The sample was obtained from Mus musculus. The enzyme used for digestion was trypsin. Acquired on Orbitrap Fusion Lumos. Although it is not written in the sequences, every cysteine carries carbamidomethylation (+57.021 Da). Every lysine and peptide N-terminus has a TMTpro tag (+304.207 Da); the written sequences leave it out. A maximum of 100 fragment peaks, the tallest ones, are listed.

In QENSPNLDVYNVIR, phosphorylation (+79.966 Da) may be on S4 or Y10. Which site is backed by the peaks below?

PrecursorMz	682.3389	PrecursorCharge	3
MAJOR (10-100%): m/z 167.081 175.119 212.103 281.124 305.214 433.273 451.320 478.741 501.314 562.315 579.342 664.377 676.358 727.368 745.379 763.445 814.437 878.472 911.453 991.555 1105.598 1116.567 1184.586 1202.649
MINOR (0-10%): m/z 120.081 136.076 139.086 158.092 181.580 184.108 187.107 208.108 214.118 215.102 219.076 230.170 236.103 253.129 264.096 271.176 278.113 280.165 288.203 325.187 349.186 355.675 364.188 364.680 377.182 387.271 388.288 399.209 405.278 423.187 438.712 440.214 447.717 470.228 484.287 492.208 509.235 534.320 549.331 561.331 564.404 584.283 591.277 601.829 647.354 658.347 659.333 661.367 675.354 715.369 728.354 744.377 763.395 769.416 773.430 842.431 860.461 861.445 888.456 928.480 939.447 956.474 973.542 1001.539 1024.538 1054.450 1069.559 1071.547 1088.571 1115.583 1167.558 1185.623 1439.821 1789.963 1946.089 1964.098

So it is S4: QENS[Phospho]PNLDVYNVIR. Agreement with y5 at 664.377, y6 at 763.445 and y7 at 878.472 is found for S4 but not for Y10.

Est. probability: 99%
Ion assignments: 136.076 -> Y immonium, 158.092 -> y1-NH3, 175.119 -> y1, 184.108 -> internal PN-CO, 187.107 -> internal DV-CO, 212.103 -> internal PN, 214.118 -> internal NV, 215.102 -> internal DV, 271.176 -> y2-NH3, 278.113 -> internal YN, 288.203 -> y2, 305.214 -> intact tag, 325.187 -> internal PNL, 377.182 -> internal VYN, 387.271 -> y3, 405.278 -> a1, 433.273 -> b1, 440.214 -> internal PNLD, 484.287 -> y4-NH3, 492.208 -> internal DVYN, 501.314 -> y4, 534.320 -> a2, 562.315 -> b2, 601.829 -> y10^2, 647.354 -> y5-NH3, 658.347 -> b3-H2O, 659.333 -> b3-NH3, 664.377 -> y5, 676.358 -> b3, 745.379 -> b4-H3PO4, 763.445 -> y6, 842.431 -> b5-H3PO4, 860.461 -> y7-H2O, 861.445 -> y7-NH3, 878.472 -> y7, 956.474 -> b6-H3PO4, 973.542 -> y8-H2O, 991.555 -> y8, 1054.450 -> b6, 1069.559 -> b7-H3PO4, 1088.571 -> y9-NH3, 1105.598 -> y9, 1184.586 -> b8-H3PO4, 1185.623 -> y10-NH3, 1202.649 -> y10